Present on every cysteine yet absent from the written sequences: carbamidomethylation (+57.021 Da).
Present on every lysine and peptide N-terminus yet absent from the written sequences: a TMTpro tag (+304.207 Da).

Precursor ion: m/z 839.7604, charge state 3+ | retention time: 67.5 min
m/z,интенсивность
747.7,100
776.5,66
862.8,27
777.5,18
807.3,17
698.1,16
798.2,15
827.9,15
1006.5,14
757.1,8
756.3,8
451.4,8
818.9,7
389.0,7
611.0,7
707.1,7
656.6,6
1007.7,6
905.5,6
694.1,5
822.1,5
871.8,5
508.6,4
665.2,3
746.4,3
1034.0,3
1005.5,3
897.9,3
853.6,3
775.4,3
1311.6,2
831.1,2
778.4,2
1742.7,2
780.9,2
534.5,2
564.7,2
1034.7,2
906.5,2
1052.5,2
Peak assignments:
m/z 747.7: b10-H2O 2+
m/z 776.5: y4
m/z 862.8: b12-H2O 2+ or b12-NH3 2+
m/z 777.5: y4 isotope
m/z 807.3: b11 2+
m/z 698.1: b9-H2O 2+
m/z 798.2: b11-H2O 2+
m/z 1006.5: y6
m/z 756.3: b10 2+
m/z 451.4: y1
m/z 389.0: y4 2+
m/z 707.1: b9 2+
m/z 656.6: b8 2+
m/z 905.5: y5
m/z 1034.0: b15 2+
m/z 1311.6: b8
m/z 534.5: b2
m/z 906.5: y5 isotope
m/z 1052.5: b6
Best match: TQCPTCCVTVTEPDLK (very high, 99%)
Modifications: only the fixed ones; Monoisotopic mass: 2516.2570 Da; Intensity explained: 78%; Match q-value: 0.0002; Protein's organism: Homo sapiens; Residues whose order the peaks leave open: T1-Q2, C3-C6, C7-V8, P13-L15

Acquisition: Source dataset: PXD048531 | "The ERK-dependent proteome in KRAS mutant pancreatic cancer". Taxonomy: Homo sapiens. Sample details: material: cultured cells; health: pancreatic ductal adenocarcinoma (KRAS mutant); extract: total peptides (global proteome); multiplexed conditions: SCH772984 1 uM vs vehicle (DMSO), 1 h and 24 h; fraction: 16. Digestion was done with trypsin. Instrument: Orbitrap Fusion Lumos; fragmentation: CID. The fragment scans are low resolution (about ±0.5 m/z).